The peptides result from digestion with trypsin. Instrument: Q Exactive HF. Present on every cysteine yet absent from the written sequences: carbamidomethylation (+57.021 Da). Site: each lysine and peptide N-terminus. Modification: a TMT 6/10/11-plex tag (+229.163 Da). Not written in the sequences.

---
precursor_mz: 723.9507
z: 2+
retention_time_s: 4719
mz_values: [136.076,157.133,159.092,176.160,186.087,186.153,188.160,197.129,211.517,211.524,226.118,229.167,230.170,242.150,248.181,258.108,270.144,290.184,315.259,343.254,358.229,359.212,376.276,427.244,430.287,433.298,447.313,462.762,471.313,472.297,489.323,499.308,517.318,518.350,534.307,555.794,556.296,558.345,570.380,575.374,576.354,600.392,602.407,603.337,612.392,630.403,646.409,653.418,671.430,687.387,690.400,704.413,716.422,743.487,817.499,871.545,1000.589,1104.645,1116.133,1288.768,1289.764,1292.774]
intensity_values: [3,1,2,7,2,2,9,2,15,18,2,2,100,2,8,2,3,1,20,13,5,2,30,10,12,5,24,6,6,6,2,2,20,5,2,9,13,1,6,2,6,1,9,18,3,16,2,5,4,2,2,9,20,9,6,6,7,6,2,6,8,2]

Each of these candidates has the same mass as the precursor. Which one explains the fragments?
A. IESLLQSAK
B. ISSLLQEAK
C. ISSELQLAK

B, ISSLLQEAK. In terms of matched b and y ions, the counts are 6 for A, 13 for B and 7 for C.

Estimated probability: 0.99
Assignments: whole tag 230.170, a1 315.259, b1 343.254, y1 376.276, b2 430.287, y2 447.313, a3 489.323, b3-H2O 499.308, b3 517.318, y3-H2O 558.345, y3 576.354, a4 602.407, b4-H2O 612.392, b4 630.403, y4-NH3 687.387, y4 704.413, b5 743.487, y5 817.499, b6 871.545, b7 1000.589, y8 1104.645